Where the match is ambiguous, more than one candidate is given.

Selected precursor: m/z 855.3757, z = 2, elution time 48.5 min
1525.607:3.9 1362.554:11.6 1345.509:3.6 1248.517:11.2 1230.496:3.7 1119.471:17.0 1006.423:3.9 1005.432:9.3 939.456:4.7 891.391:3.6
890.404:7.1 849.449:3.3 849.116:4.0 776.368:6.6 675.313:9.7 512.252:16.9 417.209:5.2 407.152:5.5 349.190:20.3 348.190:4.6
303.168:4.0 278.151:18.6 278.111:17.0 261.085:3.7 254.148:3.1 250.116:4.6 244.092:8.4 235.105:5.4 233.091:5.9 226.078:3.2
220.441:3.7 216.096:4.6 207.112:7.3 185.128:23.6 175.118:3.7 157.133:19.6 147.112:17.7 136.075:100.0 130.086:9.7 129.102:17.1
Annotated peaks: 147.11 is y1 +K, 278.15 is y2 +M, 349.19 is y3 +A, 512.25 is y4 +Y, 675.31 is y5 +Y, 776.37 is y6 +T, 890.40 is y7 +N, 1005.43 is y8 +D, 1119.47 is y9 +N, 1248.52 is y10 +E, 1362.55 is y11 +N, 1525.61 is y12 +Y, 185.13 is b2 +LA, 348.19 is b3 +Y, 129.10 is y1-H2O, 130.09 is y1-NH3, 1230.50 is y10-H2O, 157.13 is a2, 207.11 is int(AY-CO), 216.10 is int(NT), 235.11 is int(AY), 244.09 is int(NE), 250.12 is int(YN-CO), 278.11 is int(YN), 407.15 is int(YNE), 136.08 is immonium Y
Best match: LAYNENDNTYYAMK (prob. 0.99)
Mods: none
Explained intensity: 87%
Cleavages seen: 12 of 13
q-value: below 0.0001
Organism: Homo sapiens
Observed mass: 1708.737 Da
Residues whose order the peaks leave open: L1-A2

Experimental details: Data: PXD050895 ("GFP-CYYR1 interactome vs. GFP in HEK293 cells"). Organism(s): Homo sapiens. Experimental condition: strain: HEK293; material: cell lysate; extract: GFP-Trap affinity pull-down. The digestion used trypsin. Spectra from Q Exactive HF-X, fragmentation method HCD.